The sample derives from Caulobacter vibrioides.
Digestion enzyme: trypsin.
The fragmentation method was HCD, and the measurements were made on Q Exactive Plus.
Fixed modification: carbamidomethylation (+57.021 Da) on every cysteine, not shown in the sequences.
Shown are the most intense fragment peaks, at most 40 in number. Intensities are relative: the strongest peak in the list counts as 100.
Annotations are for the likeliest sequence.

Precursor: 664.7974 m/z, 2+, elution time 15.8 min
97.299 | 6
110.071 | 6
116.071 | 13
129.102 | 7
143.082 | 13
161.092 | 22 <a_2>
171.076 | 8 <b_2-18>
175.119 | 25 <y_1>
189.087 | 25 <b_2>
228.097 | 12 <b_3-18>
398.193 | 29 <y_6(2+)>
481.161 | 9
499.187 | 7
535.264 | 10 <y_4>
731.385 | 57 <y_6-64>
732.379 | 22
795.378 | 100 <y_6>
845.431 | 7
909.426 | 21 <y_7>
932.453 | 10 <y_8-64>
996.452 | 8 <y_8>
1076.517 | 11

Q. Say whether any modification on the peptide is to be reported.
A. Yes (oxidation on M10).

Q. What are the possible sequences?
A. {"STGSSNPYNM[Oxidation]VR": 0.99}

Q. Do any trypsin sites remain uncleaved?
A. It has none.